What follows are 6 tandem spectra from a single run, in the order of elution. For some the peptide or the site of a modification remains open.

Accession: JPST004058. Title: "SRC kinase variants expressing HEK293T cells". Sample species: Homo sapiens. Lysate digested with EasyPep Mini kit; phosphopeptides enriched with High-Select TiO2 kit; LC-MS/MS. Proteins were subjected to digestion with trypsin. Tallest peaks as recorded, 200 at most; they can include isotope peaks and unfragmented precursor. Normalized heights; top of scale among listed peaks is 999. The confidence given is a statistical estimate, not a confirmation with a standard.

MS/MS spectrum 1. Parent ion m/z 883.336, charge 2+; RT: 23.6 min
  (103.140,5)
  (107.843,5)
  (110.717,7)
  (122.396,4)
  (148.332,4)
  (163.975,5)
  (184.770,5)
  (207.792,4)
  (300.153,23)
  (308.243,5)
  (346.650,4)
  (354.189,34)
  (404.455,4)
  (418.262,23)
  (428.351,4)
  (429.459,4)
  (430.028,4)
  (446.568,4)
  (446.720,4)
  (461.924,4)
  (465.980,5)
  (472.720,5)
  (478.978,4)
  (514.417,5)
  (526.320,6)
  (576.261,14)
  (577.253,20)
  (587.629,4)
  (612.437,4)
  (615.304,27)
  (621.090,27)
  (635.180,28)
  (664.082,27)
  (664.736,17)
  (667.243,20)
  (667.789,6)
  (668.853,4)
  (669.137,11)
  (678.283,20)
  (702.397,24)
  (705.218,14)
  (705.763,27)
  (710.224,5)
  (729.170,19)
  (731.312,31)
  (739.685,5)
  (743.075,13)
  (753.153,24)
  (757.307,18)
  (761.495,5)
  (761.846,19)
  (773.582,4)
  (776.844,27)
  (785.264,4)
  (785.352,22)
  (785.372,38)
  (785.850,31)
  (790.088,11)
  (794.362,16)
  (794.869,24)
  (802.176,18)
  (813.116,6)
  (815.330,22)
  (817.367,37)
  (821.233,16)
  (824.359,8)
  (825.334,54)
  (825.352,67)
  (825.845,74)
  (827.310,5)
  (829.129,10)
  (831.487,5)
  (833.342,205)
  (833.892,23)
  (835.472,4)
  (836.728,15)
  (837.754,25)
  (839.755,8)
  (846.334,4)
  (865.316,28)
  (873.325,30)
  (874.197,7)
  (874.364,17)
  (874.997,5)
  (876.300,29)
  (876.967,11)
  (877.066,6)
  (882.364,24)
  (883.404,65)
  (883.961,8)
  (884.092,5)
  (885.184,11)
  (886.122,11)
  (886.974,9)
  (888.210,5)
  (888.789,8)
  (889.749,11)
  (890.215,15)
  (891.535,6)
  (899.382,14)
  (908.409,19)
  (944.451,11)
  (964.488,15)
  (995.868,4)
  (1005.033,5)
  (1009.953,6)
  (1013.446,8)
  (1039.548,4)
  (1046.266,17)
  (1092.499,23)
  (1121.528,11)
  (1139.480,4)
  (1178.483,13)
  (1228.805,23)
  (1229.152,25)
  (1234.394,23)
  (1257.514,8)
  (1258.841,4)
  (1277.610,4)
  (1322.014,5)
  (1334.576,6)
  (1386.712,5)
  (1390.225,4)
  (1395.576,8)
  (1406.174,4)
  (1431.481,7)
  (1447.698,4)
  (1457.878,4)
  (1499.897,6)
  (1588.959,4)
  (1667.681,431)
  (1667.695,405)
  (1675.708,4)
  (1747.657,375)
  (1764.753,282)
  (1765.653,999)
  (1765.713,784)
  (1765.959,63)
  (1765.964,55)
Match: EGHGS(+79.97)SS(+79.97)FDRELER - very weak; EGHGSS(+79.97)S(+79.97)FDRELER - very weak; EGHGS(+79.97)S(+79.97)SFDRELER - very weak
Localization is not certain.
Fragment matches (first sequence): 702.397 -> y5, 964.488 -> y7, 635.180 -> b6, 802.176 -> b7, 1046.266 -> b9-H2O, 1765.653 -> precursor

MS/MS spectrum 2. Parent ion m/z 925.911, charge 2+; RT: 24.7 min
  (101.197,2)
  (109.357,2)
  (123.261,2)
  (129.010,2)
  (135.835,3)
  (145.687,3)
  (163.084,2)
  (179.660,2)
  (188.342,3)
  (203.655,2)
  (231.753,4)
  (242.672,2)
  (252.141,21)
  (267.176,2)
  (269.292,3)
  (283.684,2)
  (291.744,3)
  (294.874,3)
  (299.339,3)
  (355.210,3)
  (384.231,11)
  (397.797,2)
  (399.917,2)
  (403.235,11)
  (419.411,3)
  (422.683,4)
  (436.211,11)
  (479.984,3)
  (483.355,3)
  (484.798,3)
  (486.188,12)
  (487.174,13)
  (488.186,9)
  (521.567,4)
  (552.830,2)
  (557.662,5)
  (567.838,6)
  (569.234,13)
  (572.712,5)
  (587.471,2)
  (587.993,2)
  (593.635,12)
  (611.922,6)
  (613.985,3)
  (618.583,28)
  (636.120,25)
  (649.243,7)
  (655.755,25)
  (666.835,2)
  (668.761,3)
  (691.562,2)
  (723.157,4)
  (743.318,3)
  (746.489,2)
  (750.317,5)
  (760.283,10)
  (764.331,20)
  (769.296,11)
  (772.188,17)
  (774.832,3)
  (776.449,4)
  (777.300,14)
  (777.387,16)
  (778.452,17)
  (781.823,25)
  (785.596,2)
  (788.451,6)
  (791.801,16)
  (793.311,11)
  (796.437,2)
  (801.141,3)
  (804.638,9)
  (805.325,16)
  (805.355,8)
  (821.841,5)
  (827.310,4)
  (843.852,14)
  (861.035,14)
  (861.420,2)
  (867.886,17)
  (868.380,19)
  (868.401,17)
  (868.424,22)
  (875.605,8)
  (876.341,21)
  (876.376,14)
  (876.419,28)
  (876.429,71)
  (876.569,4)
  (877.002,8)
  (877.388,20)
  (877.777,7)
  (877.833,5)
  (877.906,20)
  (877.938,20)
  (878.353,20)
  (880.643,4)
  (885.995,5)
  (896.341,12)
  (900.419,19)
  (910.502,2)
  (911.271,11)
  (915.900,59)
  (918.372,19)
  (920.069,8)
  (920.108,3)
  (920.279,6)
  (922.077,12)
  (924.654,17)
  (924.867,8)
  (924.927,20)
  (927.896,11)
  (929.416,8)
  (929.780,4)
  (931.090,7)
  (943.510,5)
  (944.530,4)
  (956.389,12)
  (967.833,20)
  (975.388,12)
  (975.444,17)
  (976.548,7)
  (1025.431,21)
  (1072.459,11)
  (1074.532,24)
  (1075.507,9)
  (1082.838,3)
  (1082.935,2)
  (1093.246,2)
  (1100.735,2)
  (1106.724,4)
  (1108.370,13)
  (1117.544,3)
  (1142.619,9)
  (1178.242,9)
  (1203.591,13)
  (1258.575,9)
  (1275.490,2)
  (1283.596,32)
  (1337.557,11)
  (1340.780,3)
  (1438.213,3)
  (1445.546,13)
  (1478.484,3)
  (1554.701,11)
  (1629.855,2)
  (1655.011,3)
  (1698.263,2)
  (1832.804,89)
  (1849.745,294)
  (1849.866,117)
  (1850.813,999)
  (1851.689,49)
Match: HC(+57.02)STYQPTPPLS(+79.97)PASK - weak; HC(+57.02)STYQPTPPLSPAS(+79.97)K - very weak
Localization is not certain.
Protein match: Sentrin-specific protease 6 (SENP6, Q9GZR1) | Residues: 210-225
Fragment matches (first sequence): 569.234 -> y5, 876.419 -> y8, 1074.532 -> y10, 649.243 -> b5, 777.300 -> b6, 975.388 -> b8, 1072.459 -> b9, 384.231 -> y4-H2O, 778.452 -> y8-H3PO4, 976.548 -> y10-H3PO4, 760.283 -> b6-NH3, 843.852 -> b15-H2O 2+, 1850.813 -> precursor

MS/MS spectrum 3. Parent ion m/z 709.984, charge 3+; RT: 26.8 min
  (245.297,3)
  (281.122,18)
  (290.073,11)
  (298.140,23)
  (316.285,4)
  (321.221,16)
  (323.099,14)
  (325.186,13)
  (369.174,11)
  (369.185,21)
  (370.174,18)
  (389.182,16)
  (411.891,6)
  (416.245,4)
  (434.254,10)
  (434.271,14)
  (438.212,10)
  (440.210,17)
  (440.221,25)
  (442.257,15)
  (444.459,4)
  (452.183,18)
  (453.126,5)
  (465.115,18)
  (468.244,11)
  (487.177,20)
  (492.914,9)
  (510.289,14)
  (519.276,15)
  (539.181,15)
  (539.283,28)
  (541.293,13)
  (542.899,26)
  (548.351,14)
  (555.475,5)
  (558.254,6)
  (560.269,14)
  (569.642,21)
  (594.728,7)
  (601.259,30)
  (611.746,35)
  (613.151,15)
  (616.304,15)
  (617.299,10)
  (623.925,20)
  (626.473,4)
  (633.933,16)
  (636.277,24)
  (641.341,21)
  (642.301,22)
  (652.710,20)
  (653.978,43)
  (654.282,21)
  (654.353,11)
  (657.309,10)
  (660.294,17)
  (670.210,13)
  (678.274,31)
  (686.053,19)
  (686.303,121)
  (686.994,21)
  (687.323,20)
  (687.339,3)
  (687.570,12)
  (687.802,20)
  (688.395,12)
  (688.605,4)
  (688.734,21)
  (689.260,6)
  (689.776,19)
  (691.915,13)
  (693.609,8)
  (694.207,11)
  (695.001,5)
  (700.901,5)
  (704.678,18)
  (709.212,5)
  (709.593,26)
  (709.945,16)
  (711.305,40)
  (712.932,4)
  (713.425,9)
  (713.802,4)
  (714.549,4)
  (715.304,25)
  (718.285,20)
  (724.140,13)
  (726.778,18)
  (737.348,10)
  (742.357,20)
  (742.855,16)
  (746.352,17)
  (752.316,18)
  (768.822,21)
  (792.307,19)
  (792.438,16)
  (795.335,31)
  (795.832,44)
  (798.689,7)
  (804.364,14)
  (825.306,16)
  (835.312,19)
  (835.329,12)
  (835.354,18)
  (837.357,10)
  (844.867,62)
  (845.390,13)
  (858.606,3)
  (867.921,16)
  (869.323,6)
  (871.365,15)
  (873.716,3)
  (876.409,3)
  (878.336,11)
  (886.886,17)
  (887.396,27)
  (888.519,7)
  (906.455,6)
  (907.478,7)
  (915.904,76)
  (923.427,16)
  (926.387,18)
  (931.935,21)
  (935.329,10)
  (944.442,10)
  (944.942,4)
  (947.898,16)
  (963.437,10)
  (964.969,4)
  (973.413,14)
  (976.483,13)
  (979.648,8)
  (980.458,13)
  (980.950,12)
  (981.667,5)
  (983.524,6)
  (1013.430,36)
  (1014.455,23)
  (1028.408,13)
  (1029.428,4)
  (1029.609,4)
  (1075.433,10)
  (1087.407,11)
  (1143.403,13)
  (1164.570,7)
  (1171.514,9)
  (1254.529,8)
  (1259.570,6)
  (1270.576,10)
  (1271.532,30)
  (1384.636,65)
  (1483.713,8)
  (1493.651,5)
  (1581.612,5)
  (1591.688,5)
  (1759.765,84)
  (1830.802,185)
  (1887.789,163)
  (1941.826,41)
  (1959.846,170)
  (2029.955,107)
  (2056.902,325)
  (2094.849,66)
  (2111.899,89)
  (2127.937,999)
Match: APEAAVSEDGKS(+79.97)DDELLSSK - very weak; APEAAVS(+79.97)EDGKSDDELLSSK - very weak; APEAAVSEDGKSDDELLS(+79.97)SK - very weak; APEAAVSEDGKSDDELLSS(+79.97)K - very weak
Localization is not certain.
Protein match: Neuron navigator 1 (NAV1, Q8NEY1) | Residues: 188-207
Fragment matches (first sequence): 795.335 -> y14 2+, 844.867 -> y15 2+, 1759.765 -> y16, 1830.802 -> y17, 915.904 -> y17 2+, 1959.846 -> y18, 2056.902 -> y19, 686.303 -> y19 3+, 298.140 -> b3, 369.174 -> b4, 440.210 -> b5, 539.283 -> b6, 611.746 -> b12 2+, 726.778 -> b14 2+, 947.898 -> b18 2+, 746.352 -> y14-H3PO4 2+, 1941.826 -> y18-H2O, 737.348 -> b8-H2O, 2127.937 -> precursor, 468.244 -> int(PEAAV), 795.832 -> y14 2+ isotope

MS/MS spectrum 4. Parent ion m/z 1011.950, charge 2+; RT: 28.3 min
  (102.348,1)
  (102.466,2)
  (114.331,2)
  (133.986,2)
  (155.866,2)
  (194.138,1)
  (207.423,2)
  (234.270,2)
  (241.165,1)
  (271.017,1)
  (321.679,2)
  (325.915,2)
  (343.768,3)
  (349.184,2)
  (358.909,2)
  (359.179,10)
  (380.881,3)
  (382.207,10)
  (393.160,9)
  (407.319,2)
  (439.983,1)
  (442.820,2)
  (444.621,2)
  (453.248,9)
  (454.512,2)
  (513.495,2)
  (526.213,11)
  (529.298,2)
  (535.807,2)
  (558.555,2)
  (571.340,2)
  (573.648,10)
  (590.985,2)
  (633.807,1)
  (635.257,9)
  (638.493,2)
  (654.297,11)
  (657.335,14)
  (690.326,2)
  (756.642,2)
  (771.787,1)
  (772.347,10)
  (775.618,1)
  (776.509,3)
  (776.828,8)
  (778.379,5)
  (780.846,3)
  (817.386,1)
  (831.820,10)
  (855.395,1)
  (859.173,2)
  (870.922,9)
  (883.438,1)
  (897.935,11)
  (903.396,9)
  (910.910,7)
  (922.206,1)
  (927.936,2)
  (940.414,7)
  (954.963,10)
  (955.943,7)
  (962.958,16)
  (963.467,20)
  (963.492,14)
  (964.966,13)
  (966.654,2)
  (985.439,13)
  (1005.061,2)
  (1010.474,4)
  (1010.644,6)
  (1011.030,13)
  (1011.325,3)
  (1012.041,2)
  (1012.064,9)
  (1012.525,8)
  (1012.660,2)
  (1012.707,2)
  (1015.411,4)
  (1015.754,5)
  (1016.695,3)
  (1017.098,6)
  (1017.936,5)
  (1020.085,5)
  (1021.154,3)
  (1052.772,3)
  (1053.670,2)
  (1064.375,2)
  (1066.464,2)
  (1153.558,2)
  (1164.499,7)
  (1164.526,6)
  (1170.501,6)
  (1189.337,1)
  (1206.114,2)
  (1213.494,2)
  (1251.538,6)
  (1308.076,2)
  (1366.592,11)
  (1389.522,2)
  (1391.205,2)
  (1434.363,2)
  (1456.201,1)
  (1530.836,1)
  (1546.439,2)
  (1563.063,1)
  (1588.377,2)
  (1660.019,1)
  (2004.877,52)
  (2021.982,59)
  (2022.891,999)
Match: NATLAWDSSHSSIQNS(+79.97)PK - very weak; NATLAWDSSHS(+79.97)SIQNSPK - very weak; NATLAWDSSHSS(+79.97)IQNSPK - very weak; NATLAWDS(+79.97)SHSSIQNSPK - very weak
Localization is not certain.
Fragment matches (first sequence): 940.414 -> y8, 1164.499 -> y10, 1251.538 -> y11, 776.828 -> y13 2+, 657.335 -> b6, 1170.501 -> b11, 393.160 -> y3-H2O, 635.257 -> y5-H2O, 1153.558 -> y11-H3PO4, 910.910 -> y16-NH3 2+, 382.207 -> b4-H2O, 453.248 -> b5-H2O, 1066.464 -> b10-NH3, 962.958 -> precursor-H3PO4 2+, 2022.891 -> precursor, 963.467 -> precursor-H3PO4 2+ isotope

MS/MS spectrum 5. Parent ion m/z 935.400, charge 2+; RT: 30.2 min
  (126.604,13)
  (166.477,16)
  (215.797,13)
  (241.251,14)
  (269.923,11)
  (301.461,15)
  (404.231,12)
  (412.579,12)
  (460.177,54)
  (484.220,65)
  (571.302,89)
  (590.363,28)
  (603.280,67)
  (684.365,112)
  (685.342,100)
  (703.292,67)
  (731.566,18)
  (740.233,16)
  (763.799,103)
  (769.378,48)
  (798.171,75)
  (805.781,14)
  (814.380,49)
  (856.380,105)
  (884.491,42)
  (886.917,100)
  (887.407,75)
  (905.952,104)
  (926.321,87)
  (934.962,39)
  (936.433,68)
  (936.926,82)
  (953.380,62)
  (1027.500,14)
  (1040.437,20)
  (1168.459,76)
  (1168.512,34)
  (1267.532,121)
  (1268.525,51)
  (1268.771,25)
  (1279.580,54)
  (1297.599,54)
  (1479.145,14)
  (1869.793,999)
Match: LTEMQVESSYYS(+79.97)PQK - moderate; LTEMQVESSYY(+79.97)SPQK - very weak
Localization is not certain.
Fragment matches (first sequence): 1168.459 -> y9, 1267.532 -> y10, 603.280 -> b5, 1168.512 -> b10, 1297.599 -> y11-H3PO4, 814.380 -> b7-NH3, 1869.793 -> precursor, 1268.525 -> y10 isotope

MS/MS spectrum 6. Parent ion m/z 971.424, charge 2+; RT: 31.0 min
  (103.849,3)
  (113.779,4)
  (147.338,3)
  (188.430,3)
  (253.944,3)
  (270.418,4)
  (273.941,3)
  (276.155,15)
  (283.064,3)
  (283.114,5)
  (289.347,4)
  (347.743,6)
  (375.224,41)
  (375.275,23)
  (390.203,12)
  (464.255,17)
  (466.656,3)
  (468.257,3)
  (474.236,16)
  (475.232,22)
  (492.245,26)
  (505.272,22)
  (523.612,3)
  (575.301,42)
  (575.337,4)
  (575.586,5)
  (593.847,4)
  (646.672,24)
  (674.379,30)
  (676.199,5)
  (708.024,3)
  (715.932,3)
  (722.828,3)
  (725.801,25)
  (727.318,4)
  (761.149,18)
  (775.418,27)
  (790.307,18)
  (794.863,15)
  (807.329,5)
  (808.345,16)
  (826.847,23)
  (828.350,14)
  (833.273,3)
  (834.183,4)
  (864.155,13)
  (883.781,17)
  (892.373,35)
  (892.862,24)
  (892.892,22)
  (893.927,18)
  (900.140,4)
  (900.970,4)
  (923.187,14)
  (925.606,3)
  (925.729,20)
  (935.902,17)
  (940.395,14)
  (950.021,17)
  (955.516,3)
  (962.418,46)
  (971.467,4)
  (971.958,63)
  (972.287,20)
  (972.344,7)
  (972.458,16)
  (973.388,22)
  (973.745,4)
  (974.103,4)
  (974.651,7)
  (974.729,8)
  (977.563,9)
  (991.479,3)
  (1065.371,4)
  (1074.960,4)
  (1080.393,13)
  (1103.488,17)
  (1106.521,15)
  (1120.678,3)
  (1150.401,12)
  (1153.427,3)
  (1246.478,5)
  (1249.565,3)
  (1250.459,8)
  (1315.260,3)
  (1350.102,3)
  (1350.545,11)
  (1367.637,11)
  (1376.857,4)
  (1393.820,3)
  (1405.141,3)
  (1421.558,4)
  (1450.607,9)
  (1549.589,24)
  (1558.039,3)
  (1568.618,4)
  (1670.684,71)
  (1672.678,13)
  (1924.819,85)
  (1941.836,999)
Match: ASIGYTY(+79.97)EDSTVAEVEK - strong
Bonds covered: 10 of 16 | Protein match: CLK4-associating serine/arginine rich protein (CLASRP, Q8N2M8) | Residues: 161-177 | Stretches of unproven order: S2-I3, T6-Y7, E8-D9, T11-V12, A13-E14, E16-K17
Fragment matches: 276.155 -> y2, 375.224 -> y3, 575.301 -> y5, 775.418 -> y7, 1106.521 -> y10, 1450.607 -> y12, 725.801 -> y12 2+, 807.329 -> y13 2+, 1670.684 -> y14, 935.902 -> y16 2+, 492.245 -> b5, 1080.393 -> b9, 826.847 -> y14-H2O 2+, 474.236 -> b5-H2O, 1250.459 -> b11-H2O, 962.418 -> precursor-H2O 2+, 1941.836 -> precursor